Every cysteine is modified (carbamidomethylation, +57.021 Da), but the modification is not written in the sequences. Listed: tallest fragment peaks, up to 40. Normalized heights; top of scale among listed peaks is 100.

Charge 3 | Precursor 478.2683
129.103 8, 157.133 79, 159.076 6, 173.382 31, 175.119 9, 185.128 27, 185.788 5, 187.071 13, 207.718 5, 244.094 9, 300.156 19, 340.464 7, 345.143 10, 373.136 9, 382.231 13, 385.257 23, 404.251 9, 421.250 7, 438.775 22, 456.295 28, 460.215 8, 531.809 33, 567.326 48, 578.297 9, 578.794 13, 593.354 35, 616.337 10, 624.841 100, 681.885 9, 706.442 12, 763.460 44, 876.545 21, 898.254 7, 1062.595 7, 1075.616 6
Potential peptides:
#1 ALDAGELGLHAPIR (confidence 0.99)
Calculated monoisotopic mass: 1431.7834 Da; Intensity explained: 78%; Bond coverage: 10 of 13; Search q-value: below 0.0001; Species: Ferrimicrobium acidiphilum; Precursor neutral mass: 1431.783 Da
Explained peaks:
m/z 157.133: a2
m/z 159.076: DA-CO internal
m/z 175.119: y1
m/z 185.128: b2
m/z 187.071: DA internal
m/z 244.094: DAG internal
m/z 300.156: b3
m/z 373.136: DAGE internal
m/z 382.231: y7 2+
m/z 385.257: y3
m/z 438.775: y8 2+
m/z 456.295: y4
m/z 531.809: y10 2+
m/z 567.326: y11 2+
m/z 593.354: y5
m/z 624.841: y12 2+
m/z 706.442: y6
m/z 763.460: y7
m/z 876.545: y8

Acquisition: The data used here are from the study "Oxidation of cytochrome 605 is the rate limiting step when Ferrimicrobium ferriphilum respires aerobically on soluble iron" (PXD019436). The sample originates from Ferrimicrobium acidiphilum DSM 19497. Proteins were digested with trypsin. Run on Orbitrap Fusion, fragmented with HCD.